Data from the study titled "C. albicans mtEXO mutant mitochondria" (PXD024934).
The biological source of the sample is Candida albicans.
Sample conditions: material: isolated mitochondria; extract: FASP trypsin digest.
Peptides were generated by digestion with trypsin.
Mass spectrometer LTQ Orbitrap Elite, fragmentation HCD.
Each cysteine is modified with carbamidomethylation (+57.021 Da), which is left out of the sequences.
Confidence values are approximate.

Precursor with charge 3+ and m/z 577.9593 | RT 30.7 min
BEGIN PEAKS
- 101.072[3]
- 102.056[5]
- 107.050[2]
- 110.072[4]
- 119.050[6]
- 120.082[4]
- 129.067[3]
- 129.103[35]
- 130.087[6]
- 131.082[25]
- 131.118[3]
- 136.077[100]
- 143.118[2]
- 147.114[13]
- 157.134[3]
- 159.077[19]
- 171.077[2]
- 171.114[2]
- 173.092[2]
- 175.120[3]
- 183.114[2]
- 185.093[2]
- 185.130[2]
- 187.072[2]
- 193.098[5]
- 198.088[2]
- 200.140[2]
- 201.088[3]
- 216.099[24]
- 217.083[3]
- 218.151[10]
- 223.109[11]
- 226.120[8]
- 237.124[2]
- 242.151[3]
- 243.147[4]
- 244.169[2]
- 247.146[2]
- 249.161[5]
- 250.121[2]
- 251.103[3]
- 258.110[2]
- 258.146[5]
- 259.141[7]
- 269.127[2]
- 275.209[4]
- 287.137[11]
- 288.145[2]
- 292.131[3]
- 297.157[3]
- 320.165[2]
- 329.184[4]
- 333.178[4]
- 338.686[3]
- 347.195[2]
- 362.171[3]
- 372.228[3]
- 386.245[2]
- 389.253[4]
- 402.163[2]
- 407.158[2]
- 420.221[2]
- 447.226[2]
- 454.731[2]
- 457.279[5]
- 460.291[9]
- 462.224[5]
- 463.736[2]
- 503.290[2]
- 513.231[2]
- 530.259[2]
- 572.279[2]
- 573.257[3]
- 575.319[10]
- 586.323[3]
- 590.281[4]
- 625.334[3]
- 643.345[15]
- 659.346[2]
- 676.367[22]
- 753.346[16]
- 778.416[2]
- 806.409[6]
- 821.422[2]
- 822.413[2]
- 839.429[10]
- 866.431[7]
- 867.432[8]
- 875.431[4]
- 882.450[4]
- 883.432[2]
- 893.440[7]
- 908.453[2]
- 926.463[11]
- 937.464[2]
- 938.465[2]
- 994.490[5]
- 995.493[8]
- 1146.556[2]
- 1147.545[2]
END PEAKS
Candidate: KSGLAEGYSYTDANKK (confidence 99%)
Formula: C75H118N20O27 | Calculated mass: 1730.8475 Da | Error: +4.9 ppm | Explained intensity: 58% | Bond coverage: 12 of 15 | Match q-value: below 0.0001 | Protein match: Cytochrome c (CYC1, P53698) | Residues: 46-61 | Protein's organism: Candida albicans | Observed mass: 1730.856 Da
Identified fragments: 102.06 (immonium E) | 129.10 (y1-H2O) | 130.09 (y1-NH3) | 136.08 (immonium Y) | 143.12 (internal GL-CO) | 147.11 (y1) | 157.13 (internal LA-CO) | 171.11 (internal GL) | 173.09 (internal AE-CO) | 185.13 (internal LA) | 187.07 (internal EG) | 201.09 (internal AE) | 217.08 (internal TD) | 223.11 (internal YS-CO) | 242.15 (internal GLA) | 243.15 (internal NK) | 251.10 (internal YS) | 258.11 (internal AEG) | 258.15 (internal SGL) | 275.21 (y2) | 329.18 (internal SGLA) | 338.69 (y6^2+) | 372.23 (y3-NH3) | 386.25 (b4) | 389.25 (y3) | 402.16 (internal TDAN) | 420.22 (y7^2+) | 447.23 (b9^2+) | 454.73 (y8-H2O^2+) | 457.28 (b5) | 460.29 (y4) | 463.74 (y8^2+) | 572.28 (parent-NH3^3+) | 575.32 (y5) | 586.32 (b6) | 625.33 (b7-H2O) | 643.35 (b7) | 659.35 (y6-NH3) | 676.37 (y6) | 778.42 (a8) | 806.41 (b8) | 821.42 (y7-H2O) | 839.43 (y7) | 875.43 (b9-H2O) | 893.44 (b9) | 908.45 (y8-H2O) | 926.46 (y8) | 1146.56 (y10)
Probably mixed in: SAGAIYQDEAK, 2+, precursor 576.78. Ions: 159.08 (b2) | 216.10 (b3) | 218.15 (y2) | 287.14 (b4) | 347.20 (y3) | 462.22 (y4) | 590.28 (y5) | 753.35 (y6) | 866.43 (y7) | 937.46 (y8) | 994.49 (y9)